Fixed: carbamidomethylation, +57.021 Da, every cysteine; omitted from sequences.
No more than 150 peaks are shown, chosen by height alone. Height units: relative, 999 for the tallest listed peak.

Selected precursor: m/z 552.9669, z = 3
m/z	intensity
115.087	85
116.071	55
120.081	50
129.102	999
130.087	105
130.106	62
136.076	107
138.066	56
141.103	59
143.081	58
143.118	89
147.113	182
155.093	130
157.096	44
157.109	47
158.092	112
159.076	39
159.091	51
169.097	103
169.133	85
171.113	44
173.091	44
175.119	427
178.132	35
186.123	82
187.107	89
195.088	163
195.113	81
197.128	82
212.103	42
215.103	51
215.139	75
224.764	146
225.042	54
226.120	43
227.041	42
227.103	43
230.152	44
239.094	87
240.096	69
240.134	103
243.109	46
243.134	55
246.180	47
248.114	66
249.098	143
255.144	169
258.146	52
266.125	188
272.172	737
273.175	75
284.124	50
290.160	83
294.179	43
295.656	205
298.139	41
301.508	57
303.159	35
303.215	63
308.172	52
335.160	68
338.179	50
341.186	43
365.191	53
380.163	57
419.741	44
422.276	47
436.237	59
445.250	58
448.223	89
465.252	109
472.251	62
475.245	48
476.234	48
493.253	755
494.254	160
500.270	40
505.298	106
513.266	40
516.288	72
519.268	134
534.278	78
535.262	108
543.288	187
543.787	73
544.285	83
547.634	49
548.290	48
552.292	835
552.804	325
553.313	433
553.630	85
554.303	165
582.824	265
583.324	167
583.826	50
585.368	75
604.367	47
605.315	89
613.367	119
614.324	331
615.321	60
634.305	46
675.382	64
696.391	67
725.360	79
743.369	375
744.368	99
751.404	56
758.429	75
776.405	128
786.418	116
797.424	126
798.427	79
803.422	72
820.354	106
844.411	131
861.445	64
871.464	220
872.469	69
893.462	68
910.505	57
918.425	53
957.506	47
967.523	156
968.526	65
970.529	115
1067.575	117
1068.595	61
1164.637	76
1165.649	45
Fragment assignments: 115.087 [internal-AA-CO]; 143.081 [internal-AA]; 143.118 [internal-GL-CO]; 157.109 [y1-H2O]; 158.092 [y1-NH3]; 169.133 [internal-PV-CO]; 171.113 [internal-GL]; 175.119 [y1]; 195.113 [internal-PP]; 197.128 [internal-PV]; 227.103 [internal-EP]; 240.134 [internal-KE-H2O]; 243.109 [internal-QGG]; 248.114 [b2-H2O]; 249.098 [b2-NH3]; 255.144 [y2-NH3]; 258.146 [internal-KE]; 266.125 [b2]; 272.172 [y2]; 273.175 [y2 isotope]; 294.179 [internal-PPV]; 295.656 [b6++]; 298.139 [internal-AEP]; 422.276 [internal-PPVK]; 436.237 [y8++]; 472.251 [y4]; 475.245 [b5-H2O]; 493.253 [b5]; 494.254 [b5 isotope]; 543.288 [y5]; 582.824 [y11++]; 583.324 [y11++ isotope]; 583.826 [y11++ 2nd isotope]; 614.324 [y6]; 696.391 [y14++]; 725.360 [y7-H2O]; 743.369 [y7]; 744.368 [y7 isotope]; 751.404 [y15-H2O++]; 758.429 [a8]; 786.418 [b8]; 871.464 [y8]; 872.469 [y8 isotope]; 970.529 [y9]; 1067.575 [y10]; 1164.637 [y11]; 1165.649 [y11 isotope]
Likeliest peptide: HQGGLPPVKEAAAEPR
Confidence: confident
Formula: C72H117N23O22
Monoisotopic mass: 1655.8744 Da
Error: +2.7 ppm
Matched intensity: 44%
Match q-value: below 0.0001
Protein match: CDP-alcohol phosphatidyltransferase family protein (OGH68_32815, A0ABY6IIP2)
Position in protein: 170-185
Residues the ladder does not order: H1-Q2, G3-L5, A13-E14
Looks chimeric with: RIETLKDGTEAVGNR, 3+, precursor 553.63. Ions: 445.250 [y4]; 516.288 [y5]; 613.367 [b5]; 918.425 [y9]

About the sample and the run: Taxon: Streptomyces peucetius subsp. caesius. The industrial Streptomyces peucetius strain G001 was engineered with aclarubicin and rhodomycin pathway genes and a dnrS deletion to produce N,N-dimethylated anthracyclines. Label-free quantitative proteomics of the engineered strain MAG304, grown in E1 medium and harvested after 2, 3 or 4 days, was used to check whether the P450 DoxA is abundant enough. Digestion protease: trypsin. Spectra from Q Exactive HF, fragmentation method HCD.